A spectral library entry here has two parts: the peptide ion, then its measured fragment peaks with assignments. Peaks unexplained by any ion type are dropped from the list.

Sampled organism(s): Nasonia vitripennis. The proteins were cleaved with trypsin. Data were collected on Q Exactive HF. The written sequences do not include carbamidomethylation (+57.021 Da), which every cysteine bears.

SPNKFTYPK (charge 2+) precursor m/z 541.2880
84.08|0.42 <imm K-NH3>
87.06|0.13 <imm N>
129.10|0.74 <y(1)-H2O>
130.09|0.09 <y(1)-NH3>
136.08|0.36 <imm Y>
147.11|0.26 <y(1)>
157.10|0.26 <a(2)>
185.09|0.14 <b(2)>
226.15|0.17 <y(2)-H2O>
244.17|0.70 <y(2)>
246.13|1.00 <y(4)-NH3²⁺>
427.23|0.08 <b(4)>
497.77|0.32 <y(8)²⁺>
532.28|0.09 <precursor-H2O²⁺>
532.77|0.13 <precursor-NH3²⁺>
655.34|0.17 <y(5)>
783.44|0.14 <y(6)>
838.41|0.11 <b(7)>
897.47|0.16 <y(7)>
Probability correct: 99%

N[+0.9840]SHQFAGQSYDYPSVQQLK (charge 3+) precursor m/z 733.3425
185.09|0.04 <int. PS>
186.09|0.05 <int. GQ>
223.11|0.09 <int. SY-CO>
228.13|0.07 <int. VQ>
251.10|0.10 <int. SY>
257.12|0.04 <int. QQ>
260.20|0.04 <y(2)>
279.10|0.08 <int. YD>
340.13|0.04 <b(3)>
366.13|0.15 <int. SYD>
388.25|0.06 <y(3)>
400.24|0.39 <y(7)²⁺>
412.22|0.04 <int. PSVQ>
468.18|0.14 <b(4)>
470.70|0.06 <b(9)-H2O²⁺>
479.70|0.05 <b(9)²⁺>
481.77|0.06 <y(8)²⁺>
499.29|0.05 <y(4)-NH3>
516.31|0.10 <y(4)>
540.28|0.06 <int. PSVQQ>
609.75|0.04 <b(11)-H2O²⁺>
615.25|0.16 <b(5)>
615.38|0.08 <y(5)>
686.28|0.25 <b(6)>
702.41|0.22 <y(6)>
743.31|0.09 <b(7)>
782.44|0.05 <y(7)-NH3>
799.47|1.00 <y(7)>
871.37|0.20 <b(8)>
940.39|0.14 <b(9)-H2O>
958.40|0.13 <b(9)>
962.53|0.19 <y(8)>
1077.56|0.20 <y(9)>
1236.49|0.23 <b(11)>
1240.61|0.05 <y(10)>
1399.56|0.05 <b(12)>
Probability correct: 95%

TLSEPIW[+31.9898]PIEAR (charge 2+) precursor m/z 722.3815
173.13|0.05 <int. LS-CO>
175.12|0.11 <y(1)>
183.15|0.13 <int. PI-CO>
187.14|0.86 <a(2)>
189.09|0.06 <int. SE-CO>
197.13|0.07 <b(2)-H2O>
199.07|0.06 <int. SE-H2O>
201.12|0.05 <int. LS>
211.14|0.06 <int. PI>
215.14|0.46 <b(2)>
217.08|0.10 <int. SE>
246.16|0.13 <y(2)>
284.16|0.13 <b(3)-H2O>
302.17|0.10 <b(3)>
413.20|0.09 <b(4)-H2O>
429.21|0.11 <int. PIW[+31.9898]>
507.27|0.51 <y(8)²⁺>
585.33|0.42 <y(5)>
786.37|0.14 <y(6)-NH3>
803.40|0.20 <y(6)>
916.48|0.07 <y(7)>
1013.54|1.00 <y(8)>
1142.59|0.09 <y(9)>
1229.61|0.39 <y(10)>
Probability correct: 90%